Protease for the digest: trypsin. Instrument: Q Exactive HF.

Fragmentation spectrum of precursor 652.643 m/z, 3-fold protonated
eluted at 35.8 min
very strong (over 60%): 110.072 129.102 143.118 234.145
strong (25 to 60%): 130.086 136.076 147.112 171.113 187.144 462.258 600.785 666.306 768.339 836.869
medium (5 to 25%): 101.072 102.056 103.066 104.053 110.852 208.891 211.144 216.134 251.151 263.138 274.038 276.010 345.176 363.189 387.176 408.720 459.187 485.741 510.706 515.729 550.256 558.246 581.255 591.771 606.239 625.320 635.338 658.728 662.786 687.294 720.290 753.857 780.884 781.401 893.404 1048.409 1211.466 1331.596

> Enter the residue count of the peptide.
The peptide is 16 residues long.

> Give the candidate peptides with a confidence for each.
AVIHYRDDETMYVESK, 99%

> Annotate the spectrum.
E immonium at 102.056 | M immonium at 104.053 | H immonium at 110.072 | y1-H2O at 129.102 | y1-NH3 at 130.086 | Y immonium at 136.076 | a2 at 143.118 | y1 at 147.112 | b2 at 171.113 | y2-H2O at 216.134 | y2 at 234.145 | int. IH at 251.151 | int. YV at 263.138 | y3-H2O at 345.176 | y3 at 363.189 | y4 at 462.258 | b8^2 at 485.741 | b9^2 at 550.256 | y13^3 at 558.246 | b10^2 at 600.785 | y5 at 625.320 | b11^2 at 666.306 | y12^2 at 768.339 | y13^2 at 836.869 | y14^2 at 893.404 | b11 at 1331.596